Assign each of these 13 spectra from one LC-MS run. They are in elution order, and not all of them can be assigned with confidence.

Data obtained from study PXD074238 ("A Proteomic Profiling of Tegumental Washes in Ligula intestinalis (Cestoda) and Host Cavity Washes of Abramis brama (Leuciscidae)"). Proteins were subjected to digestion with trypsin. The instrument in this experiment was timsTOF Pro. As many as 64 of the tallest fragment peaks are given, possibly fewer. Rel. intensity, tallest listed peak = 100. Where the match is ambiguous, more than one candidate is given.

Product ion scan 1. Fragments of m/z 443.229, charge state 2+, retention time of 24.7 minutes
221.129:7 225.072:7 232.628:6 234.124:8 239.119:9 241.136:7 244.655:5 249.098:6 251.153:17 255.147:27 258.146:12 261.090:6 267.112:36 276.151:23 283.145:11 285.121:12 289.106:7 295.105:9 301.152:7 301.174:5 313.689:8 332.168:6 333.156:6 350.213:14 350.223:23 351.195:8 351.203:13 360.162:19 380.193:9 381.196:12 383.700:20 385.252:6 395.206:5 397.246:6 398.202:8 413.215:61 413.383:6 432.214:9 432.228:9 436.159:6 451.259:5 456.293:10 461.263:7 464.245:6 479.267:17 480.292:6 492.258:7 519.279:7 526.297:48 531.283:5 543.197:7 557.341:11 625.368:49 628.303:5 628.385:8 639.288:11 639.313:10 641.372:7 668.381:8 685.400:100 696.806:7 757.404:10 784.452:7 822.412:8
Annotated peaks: 258.146: y(2)-18, 261.090: b(2), 276.151: y(2), 332.168: a(3), 360.162: b(3), 380.193: internal-IHE, 395.206: y(3)-18, 413.215: y(3), 526.297: y(4), 625.368: y(5)
First choice: [+27.9949]-TMVIHEK, favoured, 80%; or T[+27.9949]MVIHEK, outside chance, 5%

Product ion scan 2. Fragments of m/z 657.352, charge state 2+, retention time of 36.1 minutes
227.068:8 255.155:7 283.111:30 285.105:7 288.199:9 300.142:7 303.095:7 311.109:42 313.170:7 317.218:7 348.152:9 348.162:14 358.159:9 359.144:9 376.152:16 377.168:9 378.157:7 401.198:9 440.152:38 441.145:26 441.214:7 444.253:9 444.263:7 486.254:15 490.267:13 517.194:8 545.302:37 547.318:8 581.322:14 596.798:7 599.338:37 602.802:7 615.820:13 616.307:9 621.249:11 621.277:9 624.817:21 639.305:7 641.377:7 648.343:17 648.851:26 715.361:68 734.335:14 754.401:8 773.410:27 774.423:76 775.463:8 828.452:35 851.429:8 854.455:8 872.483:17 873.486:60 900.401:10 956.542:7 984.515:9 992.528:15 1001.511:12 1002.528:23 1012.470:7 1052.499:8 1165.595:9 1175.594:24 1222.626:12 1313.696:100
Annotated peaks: -
First choice: unknown

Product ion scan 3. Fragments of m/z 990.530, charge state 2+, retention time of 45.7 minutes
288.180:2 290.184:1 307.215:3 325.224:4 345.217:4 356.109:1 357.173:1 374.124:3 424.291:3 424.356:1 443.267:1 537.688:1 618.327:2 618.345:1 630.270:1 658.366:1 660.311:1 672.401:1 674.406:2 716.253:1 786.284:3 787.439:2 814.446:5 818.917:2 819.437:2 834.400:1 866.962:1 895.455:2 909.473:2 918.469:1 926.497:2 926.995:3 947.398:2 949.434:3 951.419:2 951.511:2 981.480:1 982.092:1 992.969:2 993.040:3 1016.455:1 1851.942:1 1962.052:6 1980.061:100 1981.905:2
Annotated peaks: 307.215: b(3)-18, 325.224: b(3), 345.217: y(3), 424.291: b(4), 618.327: y(5), 672.401: b(6), 787.439: b(7), 814.446: y(7), 819.437: y(14)-18^2, 866.962: b(15)^2, 926.497: y(16)^2, 926.995: y(16)^2 isotope, 951.511: y(8), 1851.942: y(16), 1980.061: p
First choice: KPVVFTS[+27.9949]EIHPVC[+57.0215]LPTK, favoured, 80%; or KPVVFT[+27.9949]SEIHPVC[+57.0215]LPTK, outside chance, 5%

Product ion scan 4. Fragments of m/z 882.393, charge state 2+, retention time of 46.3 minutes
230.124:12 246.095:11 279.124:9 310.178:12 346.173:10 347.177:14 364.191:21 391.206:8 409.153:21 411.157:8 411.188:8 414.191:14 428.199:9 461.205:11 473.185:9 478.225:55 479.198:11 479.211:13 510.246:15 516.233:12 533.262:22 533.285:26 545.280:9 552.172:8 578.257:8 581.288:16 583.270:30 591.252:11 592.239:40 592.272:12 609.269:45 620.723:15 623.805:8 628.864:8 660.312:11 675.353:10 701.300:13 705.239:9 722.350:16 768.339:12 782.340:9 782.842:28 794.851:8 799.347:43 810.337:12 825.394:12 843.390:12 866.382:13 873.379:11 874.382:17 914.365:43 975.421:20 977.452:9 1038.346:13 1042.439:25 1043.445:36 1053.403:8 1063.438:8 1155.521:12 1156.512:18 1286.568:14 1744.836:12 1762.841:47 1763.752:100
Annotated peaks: -
First choice: unknown

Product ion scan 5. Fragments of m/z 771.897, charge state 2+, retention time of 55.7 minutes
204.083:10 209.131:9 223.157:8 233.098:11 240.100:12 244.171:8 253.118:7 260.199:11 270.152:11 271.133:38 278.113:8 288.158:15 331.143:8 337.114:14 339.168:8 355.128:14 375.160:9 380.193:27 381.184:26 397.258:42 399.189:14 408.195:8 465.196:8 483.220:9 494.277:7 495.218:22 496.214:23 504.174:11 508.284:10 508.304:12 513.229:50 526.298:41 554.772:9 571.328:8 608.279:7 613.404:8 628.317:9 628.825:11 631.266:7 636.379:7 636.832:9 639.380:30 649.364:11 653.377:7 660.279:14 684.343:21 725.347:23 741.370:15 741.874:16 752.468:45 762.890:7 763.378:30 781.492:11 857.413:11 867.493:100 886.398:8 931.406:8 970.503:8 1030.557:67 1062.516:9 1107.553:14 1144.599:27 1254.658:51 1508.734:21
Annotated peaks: 253.118: b(2)-18, 260.199: y(2), 271.133: b(2), 278.113: internal-NY, 380.193: internal-IEH, 397.258: y(3), 399.189: b(3), 495.218: b(4)-18, 508.284: y(4)-18, 513.229: b(4), 526.298: y(4), 628.317: y(10)-17^2, 628.825: y(10)-17^2 isotope, 636.832: y(10)^2, 639.380: y(5), 752.468: y(6), 762.890: p-18^2, 763.378: p-17^2, 867.493: y(7), 886.398: b(7)-18, 1030.557: y(8), 1144.599: y(9), 1254.658: y(10)-18
First choice: [+27.9949]-LEQNYDLIEHLK, probable, 85%
Mods: formylation on the N-terminus
Residues whose order the peaks leave open: L1-E2, L11-K12

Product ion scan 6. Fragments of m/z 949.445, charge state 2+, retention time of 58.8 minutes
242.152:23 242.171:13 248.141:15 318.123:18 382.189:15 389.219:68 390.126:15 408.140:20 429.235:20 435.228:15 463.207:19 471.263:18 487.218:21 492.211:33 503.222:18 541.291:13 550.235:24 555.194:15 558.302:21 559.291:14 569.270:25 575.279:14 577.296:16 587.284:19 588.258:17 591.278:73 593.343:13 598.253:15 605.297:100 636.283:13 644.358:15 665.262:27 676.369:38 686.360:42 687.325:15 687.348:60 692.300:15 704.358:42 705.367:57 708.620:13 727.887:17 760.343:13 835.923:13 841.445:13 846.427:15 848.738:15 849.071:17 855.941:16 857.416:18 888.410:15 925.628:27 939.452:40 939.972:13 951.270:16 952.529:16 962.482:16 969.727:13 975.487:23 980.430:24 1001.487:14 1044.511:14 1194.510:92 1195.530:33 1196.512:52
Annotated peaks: 242.152: b(2), 318.123: y(2)-17, 389.219: b(3), 463.207: y(3), 550.235: y(4), 577.296: a(5), 587.284: b(5)-18, 588.258: b(5)-17, 605.297: b(5), 665.262: y(5), 686.360: b(6)-18, 687.325: b(6)-17, 704.358: b(6), 1194.510: y(10)
First choice: LQFTDVPGDIFS[+27.9949]SQC[+57.0215]R, outside chance, 35%

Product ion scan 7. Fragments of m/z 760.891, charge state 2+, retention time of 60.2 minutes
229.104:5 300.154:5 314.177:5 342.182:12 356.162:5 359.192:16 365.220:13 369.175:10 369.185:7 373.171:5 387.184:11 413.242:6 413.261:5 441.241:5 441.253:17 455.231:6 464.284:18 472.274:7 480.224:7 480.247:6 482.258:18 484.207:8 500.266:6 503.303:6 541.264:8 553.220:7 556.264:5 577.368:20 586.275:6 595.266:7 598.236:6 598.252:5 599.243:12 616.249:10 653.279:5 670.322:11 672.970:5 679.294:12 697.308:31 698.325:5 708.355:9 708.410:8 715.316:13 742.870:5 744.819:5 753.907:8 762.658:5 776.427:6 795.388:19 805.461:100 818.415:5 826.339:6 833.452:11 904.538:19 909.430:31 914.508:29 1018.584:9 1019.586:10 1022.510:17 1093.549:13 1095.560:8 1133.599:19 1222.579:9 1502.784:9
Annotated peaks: 342.182: internal-PMI, 359.192: a(4), 365.220: y(3), 369.175: b(4)-18, 373.171: internal-SGLD, 387.184: b(4), 441.253: internal-VPMI, 464.284: y(4), 484.207: b(5)-18, 577.368: y(5), 598.252: b(6)-18, 616.249: b(6), 697.308: b(7)-18, 708.410: y(6), 715.316: b(7), 805.461: y(7), 904.538: y(8), 1018.584: y(9), 1019.586: y(9) isotope, 1133.599: y(10)
First choice: ESGLDNVPMIVFAK via the M+1 peak, secure, 99%
Mods: none
Residues whose order the peaks leave open: E1-L4, F12-K14

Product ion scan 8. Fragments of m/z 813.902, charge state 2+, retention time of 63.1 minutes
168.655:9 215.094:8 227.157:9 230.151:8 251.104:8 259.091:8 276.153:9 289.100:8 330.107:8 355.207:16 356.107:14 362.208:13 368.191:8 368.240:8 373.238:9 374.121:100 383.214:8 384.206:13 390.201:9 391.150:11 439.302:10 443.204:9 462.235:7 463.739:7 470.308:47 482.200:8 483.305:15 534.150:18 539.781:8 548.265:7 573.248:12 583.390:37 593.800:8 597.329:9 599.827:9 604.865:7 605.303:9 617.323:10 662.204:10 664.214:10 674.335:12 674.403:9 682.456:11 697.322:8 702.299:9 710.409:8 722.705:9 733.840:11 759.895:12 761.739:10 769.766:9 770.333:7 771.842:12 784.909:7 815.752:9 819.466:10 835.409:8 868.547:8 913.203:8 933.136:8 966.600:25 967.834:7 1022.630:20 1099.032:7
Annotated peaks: 356.107: b(3)-18, 374.121: b(3), 470.308: y(4), 483.305: y(8)^2, 534.150: b(4), 583.390: y(5), 662.204: b(5), 682.456: y(6), 868.547: y(7)
First choice: [+27.9949]-TDEC[+57.0215]QPWVLPVVR, probable, 85%
Mods: formylation on the N-terminus and carbamidomethylation on C4
Residues whose order the peaks leave open: T1-E3, P10-R13

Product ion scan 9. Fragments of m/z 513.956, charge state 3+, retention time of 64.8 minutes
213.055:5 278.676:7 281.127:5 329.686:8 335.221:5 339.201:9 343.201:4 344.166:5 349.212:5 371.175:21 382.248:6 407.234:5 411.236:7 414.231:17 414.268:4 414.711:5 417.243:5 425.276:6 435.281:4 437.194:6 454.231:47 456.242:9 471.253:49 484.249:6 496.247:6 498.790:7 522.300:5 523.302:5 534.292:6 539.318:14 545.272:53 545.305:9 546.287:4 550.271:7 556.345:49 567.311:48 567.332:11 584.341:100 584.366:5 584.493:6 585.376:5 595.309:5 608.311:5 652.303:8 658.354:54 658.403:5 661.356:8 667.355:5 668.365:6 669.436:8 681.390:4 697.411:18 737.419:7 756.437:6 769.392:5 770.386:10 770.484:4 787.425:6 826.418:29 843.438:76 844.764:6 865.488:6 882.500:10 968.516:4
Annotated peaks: 329.686: y(6)^2, 339.201: b(3)-18, 349.212: b(6)^2, 414.231: y(4), 454.231: b(4)-17, 456.242: internal-IDNI, 471.253: b(4), 545.272: y(5), 556.345: a(5), 567.311: b(5)-17, 584.341: b(5), 658.354: y(6), 697.411: b(6), 737.419: b(7)-17, 769.392: y(7)-17, 826.418: y(8)-17, 843.438: y(8), 865.488: b(8)-17, 882.500: b(8)
First choice: KIDNIIGQLMN[-17.0265]GLK, uncertain, 40%

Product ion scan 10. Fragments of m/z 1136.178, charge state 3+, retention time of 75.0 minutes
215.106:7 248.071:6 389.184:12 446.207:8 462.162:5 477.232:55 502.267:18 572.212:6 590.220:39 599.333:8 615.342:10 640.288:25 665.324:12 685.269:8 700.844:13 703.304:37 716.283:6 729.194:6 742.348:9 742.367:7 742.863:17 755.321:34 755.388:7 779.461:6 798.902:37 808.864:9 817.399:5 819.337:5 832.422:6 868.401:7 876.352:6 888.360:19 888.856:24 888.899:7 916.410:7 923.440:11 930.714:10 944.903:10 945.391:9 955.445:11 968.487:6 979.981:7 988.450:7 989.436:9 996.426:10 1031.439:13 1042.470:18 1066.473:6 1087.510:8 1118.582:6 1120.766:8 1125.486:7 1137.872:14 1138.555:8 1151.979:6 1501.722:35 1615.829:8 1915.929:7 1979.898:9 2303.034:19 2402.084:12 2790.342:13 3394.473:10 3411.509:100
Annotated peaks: 446.207: internal-ATIC[+57.0215], 477.232: y(4), 640.288: y(5), 665.324: b(12)-17^2, 700.844: b(13)-17^2, 716.283: y(12)^2, 755.321: y(6), 868.401: y(7), 888.360: y(15)^2, 888.856: y(15)^2 isotope, 923.440: b(17)-17^2, 944.903: y(16)^2, 955.445: y(8), 979.981: b(18)-17^2, 988.450: b(9)-17, 1042.470: y(9), 1087.510: y(19)^2, 1501.722: b(14)-17, 2303.034: y(20), 2402.084: y(21)
First choice: VKC[+57.0215]GQFDGLVELATIC[+57.0215]ALC[+57.0215]NDSSLDYNESK, probable, 90%
Mods: carbamidomethylation on C3, carbamidomethylation on C16 and carbamidomethylation on C19
Peptide ends: one end was not made by the enzyme
Residues whose order the peaks leave open: V1-L9, L12-T14, C16-L18, C19-D21, N27-K30

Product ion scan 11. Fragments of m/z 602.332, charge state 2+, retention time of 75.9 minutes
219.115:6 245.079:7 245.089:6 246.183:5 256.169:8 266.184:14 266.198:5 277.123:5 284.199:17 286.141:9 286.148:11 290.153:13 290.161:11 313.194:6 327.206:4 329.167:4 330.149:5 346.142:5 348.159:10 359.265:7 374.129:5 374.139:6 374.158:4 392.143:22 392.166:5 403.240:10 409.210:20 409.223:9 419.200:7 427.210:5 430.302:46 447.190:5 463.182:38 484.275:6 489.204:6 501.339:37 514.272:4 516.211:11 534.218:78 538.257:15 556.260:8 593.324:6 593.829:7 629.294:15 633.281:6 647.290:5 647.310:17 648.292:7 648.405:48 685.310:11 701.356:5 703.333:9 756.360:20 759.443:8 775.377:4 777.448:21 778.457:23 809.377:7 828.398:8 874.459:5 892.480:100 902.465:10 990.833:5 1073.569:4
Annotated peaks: 246.183: y(2), 284.199: a(3), 286.141: internal-GID, 359.265: y(3), 392.143: internal-DEF, 409.210: b(4)-18, 430.302: y(4), 463.182: internal-DEFA, 501.339: y(5), 538.257: b(5)-18, 556.260: b(5), 593.324: p-18^2, 593.829: p-18^2 isotope, 648.405: y(6), 685.310: b(6)-18, 703.333: b(6), 756.360: b(7)-18, 759.443: y(7)-18, 777.448: y(7), 874.459: y(8)-18, 892.480: y(8)
First choice: [+27.9949]-IGIDEFAALVK, probable, 85%
Mods: formylation on the N-terminus
Residues whose order the peaks leave open: I1-I3, V10-K11

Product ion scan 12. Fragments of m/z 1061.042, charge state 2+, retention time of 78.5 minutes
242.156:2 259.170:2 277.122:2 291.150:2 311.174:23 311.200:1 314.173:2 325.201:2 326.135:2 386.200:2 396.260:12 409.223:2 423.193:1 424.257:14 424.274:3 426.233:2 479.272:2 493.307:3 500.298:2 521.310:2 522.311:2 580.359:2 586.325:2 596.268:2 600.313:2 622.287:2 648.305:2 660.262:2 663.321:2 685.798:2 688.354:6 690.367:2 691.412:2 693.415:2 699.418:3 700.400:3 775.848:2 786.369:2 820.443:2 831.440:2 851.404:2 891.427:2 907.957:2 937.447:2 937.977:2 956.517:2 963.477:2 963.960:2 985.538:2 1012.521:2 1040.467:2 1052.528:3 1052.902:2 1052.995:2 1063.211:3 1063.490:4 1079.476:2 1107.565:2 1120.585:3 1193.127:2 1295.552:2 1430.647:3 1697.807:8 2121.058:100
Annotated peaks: 311.174: b(3), 396.260: a(4), 424.257: b(4), 521.310: b(5), 688.354: y(6), 691.412: b(7), 1012.521: y(18)^2, 1052.528: p-17^2, 1430.647: y(12), 1697.807: y(15), 2121.058: p
First choice: PVNLPGIYEFTAMGLLDDR, uncertain, 45%

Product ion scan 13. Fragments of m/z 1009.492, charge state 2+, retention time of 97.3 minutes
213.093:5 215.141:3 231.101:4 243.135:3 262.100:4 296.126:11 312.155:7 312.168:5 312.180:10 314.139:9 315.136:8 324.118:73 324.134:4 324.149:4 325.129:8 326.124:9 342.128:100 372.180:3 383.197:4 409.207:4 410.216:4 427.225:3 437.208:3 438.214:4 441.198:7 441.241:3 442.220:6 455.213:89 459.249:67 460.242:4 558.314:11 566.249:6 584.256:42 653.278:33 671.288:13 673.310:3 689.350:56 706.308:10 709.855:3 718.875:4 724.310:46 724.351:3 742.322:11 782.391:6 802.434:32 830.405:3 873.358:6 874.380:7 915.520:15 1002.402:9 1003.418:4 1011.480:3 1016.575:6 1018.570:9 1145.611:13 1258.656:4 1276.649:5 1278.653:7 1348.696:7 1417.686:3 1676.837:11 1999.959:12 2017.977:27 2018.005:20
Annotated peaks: 215.141: internal-EL-28, 243.135: internal-EL, 312.180: y(2), 314.139: a(3), 324.118: b(3)-18, 342.128: b(3), 437.208: b(4)-18, 442.220: y(3)-17, 455.213: b(4), 459.249: y(3), 558.314: y(4), 566.249: b(5)-18, 584.256: b(5), 689.350: y(5), 782.391: y(13)^2, 802.434: y(6), 830.405: y(14)-17^2, 915.520: y(7), 1417.686: y(12)-17, 1676.837: y(14), 2017.977: p
First choice: [+27.9949]-PSELETAMESLIMVFHR, probable, 90%
Mods: formylation on the N-terminus
Residues whose order the peaks leave open: P1-E3, T6-S10, H16-R17